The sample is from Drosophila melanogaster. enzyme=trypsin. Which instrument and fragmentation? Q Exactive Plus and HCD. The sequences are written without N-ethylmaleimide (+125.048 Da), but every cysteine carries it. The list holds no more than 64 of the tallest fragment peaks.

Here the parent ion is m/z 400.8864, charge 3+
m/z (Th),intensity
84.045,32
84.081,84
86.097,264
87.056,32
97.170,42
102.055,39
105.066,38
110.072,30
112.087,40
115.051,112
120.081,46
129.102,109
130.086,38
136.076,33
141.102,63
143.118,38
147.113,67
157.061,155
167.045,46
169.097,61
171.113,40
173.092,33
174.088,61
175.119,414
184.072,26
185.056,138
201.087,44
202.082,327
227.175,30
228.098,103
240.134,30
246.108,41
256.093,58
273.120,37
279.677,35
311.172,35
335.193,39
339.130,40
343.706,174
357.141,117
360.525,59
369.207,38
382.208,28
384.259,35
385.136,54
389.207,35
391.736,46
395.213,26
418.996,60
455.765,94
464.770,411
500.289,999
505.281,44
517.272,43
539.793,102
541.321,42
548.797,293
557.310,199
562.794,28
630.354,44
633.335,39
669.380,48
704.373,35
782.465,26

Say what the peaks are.
y1 +R at 175.12, y4(2+) +NIR at 279.68, y5(2+) +Q at 343.71, y7(2+) +EL at 464.77, y8(2+) +A at 500.29, y9(2+) +N at 557.31, b2 +SN at 202.08, b3 +A at 273.12, y4-NH3 at 541.32, y5-NH3 at 669.38, y5-NH3(2+) at 335.19, y6-NH3 at 782.47, y6-NH3(2+) at 391.74, y7-H2O(2+) at 455.77, y9-NH3(2+) at 548.80, b2-H2O at 184.07, b2-NH3 at 185.06, b3-NH3 at 256.09, b4-NH3 at 385.14, a2 at 174.09, precursor-NH3(3+) at 395.21, internal AE-CO at 173.09, internal AE at 201.09, E-H2O immonium at 84.05, L/I immonium at 86.10, N immonium at 87.06, E immonium at 102.06, R-NH3 immonium at 112.09

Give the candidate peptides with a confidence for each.
SNAELQNIRR - near certain, 99%

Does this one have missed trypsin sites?
The enzyme failed to cut after R9, giving a count of 1.

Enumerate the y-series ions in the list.
y1, y4, y5, y7, y8 and y9.